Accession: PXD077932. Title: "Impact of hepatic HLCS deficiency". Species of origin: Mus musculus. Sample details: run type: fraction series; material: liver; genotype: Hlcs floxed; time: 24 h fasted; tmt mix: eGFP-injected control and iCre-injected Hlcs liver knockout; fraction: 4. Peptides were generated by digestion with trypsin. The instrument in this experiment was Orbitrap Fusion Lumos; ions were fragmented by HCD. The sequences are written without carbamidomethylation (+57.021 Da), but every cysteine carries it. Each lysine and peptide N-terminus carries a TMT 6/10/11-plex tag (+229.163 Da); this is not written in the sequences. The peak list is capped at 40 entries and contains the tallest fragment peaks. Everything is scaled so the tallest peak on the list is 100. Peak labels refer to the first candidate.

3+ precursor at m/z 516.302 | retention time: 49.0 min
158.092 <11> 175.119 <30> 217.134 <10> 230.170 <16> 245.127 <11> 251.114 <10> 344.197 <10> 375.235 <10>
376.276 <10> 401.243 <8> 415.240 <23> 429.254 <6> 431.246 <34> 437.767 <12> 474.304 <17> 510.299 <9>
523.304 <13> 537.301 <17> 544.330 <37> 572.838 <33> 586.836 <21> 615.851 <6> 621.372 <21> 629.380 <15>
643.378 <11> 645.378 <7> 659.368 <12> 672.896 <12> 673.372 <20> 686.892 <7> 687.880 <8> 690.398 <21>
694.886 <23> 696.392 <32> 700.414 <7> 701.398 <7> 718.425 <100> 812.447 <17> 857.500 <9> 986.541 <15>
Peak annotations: 175.119 = y1, 375.235 = y3, 474.304 = y4, 621.372 = y5, 718.425 = y6, 437.767 = y7^2, 615.851 = y11^2, 431.246 = b3, 544.330 = b4, 673.372 = b5, 415.240 = b6^2, 537.301 = b8^2, 586.836 = b9^2, 643.378 = b10^2, 686.892 = b11^2, 158.092 = y1-NH3, 245.127 = y2-NH3, 700.414 = y6-H2O, 701.398 = y6-NH3, 857.500 = y7-NH3, 429.254 = y7-NH3^2, 986.541 = y8-NH3, 812.447 = b6-NH3, 645.378 = a5, 510.299 = prec-H2O^3, 344.197 = PFV internal, 230.170 = cleaved tag
What it could be:
1) SGGIERPFVLSR, probability 0.99
Modified residues: only the fixed ones
Calculated monoisotopic mass: 1545.8830 Da
Backbone bonds with an ion: 10 of 11
From protein: Neutral alpha-glucosidase AB (Ganab, Q8BHN3)
Position in protein: 591-602
Species: Mus musculus
Measured neutral mass: 1545.884 Da
Residues the ladder does not order: none